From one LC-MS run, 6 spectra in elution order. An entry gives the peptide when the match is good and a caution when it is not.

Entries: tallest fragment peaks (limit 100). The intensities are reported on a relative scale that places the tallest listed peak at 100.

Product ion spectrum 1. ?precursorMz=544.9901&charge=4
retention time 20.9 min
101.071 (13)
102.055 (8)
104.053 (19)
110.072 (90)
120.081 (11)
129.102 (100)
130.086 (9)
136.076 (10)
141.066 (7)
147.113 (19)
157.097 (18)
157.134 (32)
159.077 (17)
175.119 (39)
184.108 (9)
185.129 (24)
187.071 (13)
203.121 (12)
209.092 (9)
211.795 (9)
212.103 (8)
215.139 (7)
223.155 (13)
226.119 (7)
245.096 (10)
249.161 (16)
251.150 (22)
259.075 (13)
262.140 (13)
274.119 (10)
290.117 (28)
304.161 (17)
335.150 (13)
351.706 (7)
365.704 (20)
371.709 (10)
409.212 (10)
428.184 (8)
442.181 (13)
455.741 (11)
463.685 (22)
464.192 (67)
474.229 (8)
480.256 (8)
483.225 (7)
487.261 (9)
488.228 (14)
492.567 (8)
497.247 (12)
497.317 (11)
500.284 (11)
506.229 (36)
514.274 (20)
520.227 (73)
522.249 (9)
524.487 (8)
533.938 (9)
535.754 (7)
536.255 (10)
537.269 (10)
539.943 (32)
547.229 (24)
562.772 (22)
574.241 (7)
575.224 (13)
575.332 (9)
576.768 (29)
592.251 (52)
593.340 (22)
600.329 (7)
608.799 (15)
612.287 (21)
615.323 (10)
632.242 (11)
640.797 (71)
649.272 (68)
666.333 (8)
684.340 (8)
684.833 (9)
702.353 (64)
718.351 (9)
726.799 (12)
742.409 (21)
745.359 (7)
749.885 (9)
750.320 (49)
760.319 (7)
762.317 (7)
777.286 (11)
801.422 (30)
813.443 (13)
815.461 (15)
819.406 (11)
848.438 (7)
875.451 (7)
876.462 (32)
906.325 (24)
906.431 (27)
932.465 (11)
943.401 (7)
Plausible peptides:
1. GVMM(+31.99)HHSNLIAGM(+15.99)TGQC(+57.02)ER [tentative]
2. GVM(+31.99)MHHSNLIAGM(+15.99)TGQC(+57.02)ER [tentative]
Peaks accounted for (top candidate):
129.10	a2+
110.07	imm. H
520.23	b9++
640.80	b12++
649.27	y5+
464.19	y3+
592.25	y4+
750.32	y6+
175.12	y1+
157.13	IA-CO internal
576.77	b10++
185.13	IA internal
463.69	b8++
612.29	b11++
104.05	imm. M
157.10	b2+
159.08	TG internal
304.16	y2+
575.22	y4-NH3+
101.07	imm. Q
632.24	y5-NH3+
102.06	imm. E
574.24	y4-H2O+
141.07	TG-H2O internal

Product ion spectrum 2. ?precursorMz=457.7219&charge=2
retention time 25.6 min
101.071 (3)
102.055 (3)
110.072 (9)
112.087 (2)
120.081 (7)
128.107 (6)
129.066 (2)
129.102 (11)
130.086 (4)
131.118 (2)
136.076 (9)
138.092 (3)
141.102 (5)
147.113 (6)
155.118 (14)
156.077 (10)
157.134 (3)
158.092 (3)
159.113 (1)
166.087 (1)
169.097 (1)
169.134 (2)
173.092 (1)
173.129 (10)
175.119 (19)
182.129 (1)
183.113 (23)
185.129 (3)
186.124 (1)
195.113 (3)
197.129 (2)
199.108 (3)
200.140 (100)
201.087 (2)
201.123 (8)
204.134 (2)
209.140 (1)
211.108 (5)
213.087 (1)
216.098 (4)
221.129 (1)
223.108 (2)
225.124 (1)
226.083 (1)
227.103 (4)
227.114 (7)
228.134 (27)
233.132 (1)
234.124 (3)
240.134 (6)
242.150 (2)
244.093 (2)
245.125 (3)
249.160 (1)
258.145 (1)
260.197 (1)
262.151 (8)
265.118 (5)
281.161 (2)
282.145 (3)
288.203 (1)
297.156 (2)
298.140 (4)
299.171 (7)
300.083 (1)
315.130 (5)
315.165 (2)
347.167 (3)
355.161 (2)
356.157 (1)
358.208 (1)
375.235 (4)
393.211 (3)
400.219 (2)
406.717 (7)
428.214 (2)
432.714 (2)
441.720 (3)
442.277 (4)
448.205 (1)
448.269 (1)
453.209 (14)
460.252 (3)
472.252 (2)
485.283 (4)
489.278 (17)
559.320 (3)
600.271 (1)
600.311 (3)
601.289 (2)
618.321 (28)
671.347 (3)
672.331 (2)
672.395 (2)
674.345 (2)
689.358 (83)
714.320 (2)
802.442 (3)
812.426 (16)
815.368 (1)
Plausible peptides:
1. VTNFPEAH [firm]
Peaks accounted for:
183.11	b2-H2O+
453.21	y4+
173.13	a2+
156.08	y1+
110.07	imm. H
201.12	b2+
227.11	y2+
120.08	imm. F
298.14	b3-NH3+
102.06	imm. E
297.16	b3-H2O+
714.32	y6+
315.17	b3+
356.16	y3+
600.27	y5+
815.37	y7+

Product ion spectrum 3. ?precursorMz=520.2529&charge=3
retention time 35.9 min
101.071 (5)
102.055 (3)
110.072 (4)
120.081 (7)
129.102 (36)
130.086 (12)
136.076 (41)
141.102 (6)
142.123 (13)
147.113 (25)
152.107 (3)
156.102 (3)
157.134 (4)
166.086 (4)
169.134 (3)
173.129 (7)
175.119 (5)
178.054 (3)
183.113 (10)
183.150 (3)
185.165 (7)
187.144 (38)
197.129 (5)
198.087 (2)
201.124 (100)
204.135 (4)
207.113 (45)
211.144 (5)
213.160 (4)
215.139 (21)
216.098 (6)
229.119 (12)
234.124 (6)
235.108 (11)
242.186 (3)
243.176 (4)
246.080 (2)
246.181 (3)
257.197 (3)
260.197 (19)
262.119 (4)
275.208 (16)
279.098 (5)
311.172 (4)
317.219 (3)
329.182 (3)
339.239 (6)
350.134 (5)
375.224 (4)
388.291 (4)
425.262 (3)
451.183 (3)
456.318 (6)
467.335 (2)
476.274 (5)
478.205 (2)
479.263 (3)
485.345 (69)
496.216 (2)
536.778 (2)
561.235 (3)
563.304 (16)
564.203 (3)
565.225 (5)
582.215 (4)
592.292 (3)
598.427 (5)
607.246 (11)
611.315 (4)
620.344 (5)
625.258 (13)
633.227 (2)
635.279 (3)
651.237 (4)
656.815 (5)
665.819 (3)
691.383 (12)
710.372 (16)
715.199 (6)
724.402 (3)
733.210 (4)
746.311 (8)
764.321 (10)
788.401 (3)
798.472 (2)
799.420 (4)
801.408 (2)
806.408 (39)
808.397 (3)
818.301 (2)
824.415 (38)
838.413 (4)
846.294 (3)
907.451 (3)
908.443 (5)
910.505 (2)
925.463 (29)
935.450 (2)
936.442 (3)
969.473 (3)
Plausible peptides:
1. DLEEDHAC(+47.98)IPIKK [good]
Peaks accounted for:
201.12	a2+
485.35	y4+
129.10	y1-H2O+
147.11	y1+
275.21	y2+
229.12	b2+
130.09	y1-NH3+
339.24	PIK internal
598.43	y5+
656.82	y11-H2O++
110.07	imm. H
243.18	y4++
388.29	y3+
102.06	imm. E
592.29	y10-H2O++
257.20	y2-H2O+
479.26	y8++
665.82	y11++
536.78	y9++
467.34	y4-H2O+

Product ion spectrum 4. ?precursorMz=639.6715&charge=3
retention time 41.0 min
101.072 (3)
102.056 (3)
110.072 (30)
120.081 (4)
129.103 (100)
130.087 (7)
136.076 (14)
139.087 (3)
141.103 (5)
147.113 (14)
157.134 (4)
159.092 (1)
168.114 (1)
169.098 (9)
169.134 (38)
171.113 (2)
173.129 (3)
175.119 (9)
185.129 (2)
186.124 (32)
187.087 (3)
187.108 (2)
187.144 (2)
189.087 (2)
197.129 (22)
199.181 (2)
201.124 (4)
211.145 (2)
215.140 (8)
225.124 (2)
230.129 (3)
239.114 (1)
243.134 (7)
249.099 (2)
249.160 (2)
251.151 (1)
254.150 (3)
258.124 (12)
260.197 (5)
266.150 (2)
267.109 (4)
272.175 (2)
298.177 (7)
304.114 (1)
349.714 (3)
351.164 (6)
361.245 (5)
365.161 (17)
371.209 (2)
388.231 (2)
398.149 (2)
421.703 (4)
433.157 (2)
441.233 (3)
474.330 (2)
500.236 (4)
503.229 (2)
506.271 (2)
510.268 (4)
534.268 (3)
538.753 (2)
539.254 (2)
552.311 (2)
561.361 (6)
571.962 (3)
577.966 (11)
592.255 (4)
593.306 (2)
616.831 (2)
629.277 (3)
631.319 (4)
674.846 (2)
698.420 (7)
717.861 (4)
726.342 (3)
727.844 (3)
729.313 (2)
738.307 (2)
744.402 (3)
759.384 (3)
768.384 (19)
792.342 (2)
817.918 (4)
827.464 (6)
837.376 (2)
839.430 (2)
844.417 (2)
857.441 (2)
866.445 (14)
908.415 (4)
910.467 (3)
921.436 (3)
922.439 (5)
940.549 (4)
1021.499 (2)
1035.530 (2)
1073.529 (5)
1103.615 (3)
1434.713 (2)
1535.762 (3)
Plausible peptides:
1. GKPVTSDEYLEHSLTLK [firm]
Peaks accounted for:
129.10	y1-H2O+
186.12	b2+
110.07	imm. H
768.38	y13++
147.11	y1+
866.45	y15++
136.08	imm. Y
577.97	y15+++
169.10	b2-NH3+
298.18	PVT internal
698.42	y6+
130.09	y1-NH3+
561.36	y5+
827.46	y7+
361.25	y3+
260.20	y2+
817.92	y14++
500.24	PVTSD internal
717.86	y12++
940.55	y8+
102.06	imm. E
759.38	y13-H2O++
349.71	y6++
1103.62	y9+
1535.76	y13+
629.28	PVTSDE internal
552.31	y9++
857.44	y15-H2O++
474.33	y4+
1434.71	y12+
616.83	y10++
433.16	TSDE internal
266.15	b3-NH3+
304.11	TSD internal
168.11	b2-H2O+

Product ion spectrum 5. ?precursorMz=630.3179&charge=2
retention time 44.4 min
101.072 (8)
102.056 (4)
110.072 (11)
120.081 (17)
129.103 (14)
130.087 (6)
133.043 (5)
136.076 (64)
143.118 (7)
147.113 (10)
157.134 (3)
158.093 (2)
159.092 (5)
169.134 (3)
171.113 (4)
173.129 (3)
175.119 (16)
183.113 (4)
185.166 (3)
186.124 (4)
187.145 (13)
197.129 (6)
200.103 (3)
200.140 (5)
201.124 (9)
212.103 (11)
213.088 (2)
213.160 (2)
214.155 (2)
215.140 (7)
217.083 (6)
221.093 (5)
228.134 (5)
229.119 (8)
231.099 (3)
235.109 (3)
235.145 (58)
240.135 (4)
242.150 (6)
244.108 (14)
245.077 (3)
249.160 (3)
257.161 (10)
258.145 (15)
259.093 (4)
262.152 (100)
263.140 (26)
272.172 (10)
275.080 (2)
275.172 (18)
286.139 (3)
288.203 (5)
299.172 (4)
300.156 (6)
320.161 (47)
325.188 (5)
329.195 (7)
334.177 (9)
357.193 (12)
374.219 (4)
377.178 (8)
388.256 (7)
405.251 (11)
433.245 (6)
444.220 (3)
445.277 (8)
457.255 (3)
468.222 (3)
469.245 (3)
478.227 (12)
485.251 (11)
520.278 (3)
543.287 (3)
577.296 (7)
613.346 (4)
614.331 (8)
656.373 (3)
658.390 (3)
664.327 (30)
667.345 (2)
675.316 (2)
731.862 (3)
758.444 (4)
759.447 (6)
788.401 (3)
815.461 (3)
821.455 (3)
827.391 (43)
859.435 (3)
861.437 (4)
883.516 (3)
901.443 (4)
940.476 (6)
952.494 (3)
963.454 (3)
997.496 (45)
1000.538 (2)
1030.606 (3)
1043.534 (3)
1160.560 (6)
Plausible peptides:
1. VYGLYSVTN(+0.98)SR [firm]
Peaks accounted for:
262.15	y2+
136.08	imm. Y
235.15	a2+
320.16	b3+
997.50	y9+
827.39	y7+
664.33	y6+
263.14	b2+
175.12	y1+
478.23	y4+
405.25	a4+
201.12	VT internal
334.18	YGL internal
377.18	y3+
577.30	y5+
143.12	GL-CO internal
1160.56	y10+
940.48	y8+
217.08	TN(+0.98) internal
433.25	b4+
221.09	YG internal
171.11	GL internal
183.11	VT-H2O internal
173.13	VT-CO internal
158.09	y1-NH3+

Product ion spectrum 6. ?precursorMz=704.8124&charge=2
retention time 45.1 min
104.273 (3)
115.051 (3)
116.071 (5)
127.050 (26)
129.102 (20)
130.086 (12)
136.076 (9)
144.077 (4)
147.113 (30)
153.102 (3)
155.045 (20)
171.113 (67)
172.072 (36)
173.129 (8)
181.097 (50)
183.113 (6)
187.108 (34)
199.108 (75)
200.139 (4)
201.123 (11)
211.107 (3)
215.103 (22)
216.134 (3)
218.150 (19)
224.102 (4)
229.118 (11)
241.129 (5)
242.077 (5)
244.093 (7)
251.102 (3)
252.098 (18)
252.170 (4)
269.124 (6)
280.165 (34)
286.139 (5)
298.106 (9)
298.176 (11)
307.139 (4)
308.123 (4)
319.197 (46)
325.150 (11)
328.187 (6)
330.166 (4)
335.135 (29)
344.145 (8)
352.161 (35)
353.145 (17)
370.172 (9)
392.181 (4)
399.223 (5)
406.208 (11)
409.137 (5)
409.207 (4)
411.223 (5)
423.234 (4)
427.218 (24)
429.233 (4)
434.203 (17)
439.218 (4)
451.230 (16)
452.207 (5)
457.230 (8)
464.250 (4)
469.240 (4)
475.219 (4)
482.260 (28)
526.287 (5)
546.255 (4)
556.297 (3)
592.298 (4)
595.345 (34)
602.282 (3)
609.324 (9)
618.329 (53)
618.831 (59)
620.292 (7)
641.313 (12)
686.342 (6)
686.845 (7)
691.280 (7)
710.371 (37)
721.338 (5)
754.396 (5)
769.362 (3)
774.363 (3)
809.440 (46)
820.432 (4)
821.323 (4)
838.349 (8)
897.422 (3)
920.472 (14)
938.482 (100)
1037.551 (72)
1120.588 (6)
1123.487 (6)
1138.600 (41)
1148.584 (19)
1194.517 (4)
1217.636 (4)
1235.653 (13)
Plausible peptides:
1. DVAGDIFHQQC(+47.98)K [tentative]
Peaks accounted for:
187.11	a2+
147.11	y1+
215.10	b2+
129.10	y1-H2O+
130.09	y1-NH3+
325.15	b4-H2O+
298.11	y2+
838.35	y6+
691.28	y5+
1123.49	y9+
286.14	b3+
409.14	y3-NH3+
1194.52	y10+
821.32	y6-NH3+

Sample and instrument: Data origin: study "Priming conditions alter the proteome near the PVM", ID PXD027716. Sample: Mus musculus. The sample: strain: T. gondii ME49 expressing GFP and luciferase; material: bone marrow-derived dendritic cells; treatment: Toxoplasma gondii infection; time: 2 h post-infection. Digested with trypsin. The mass spectrometer used was Q Exactive HF, with HCD as the fragmentation method.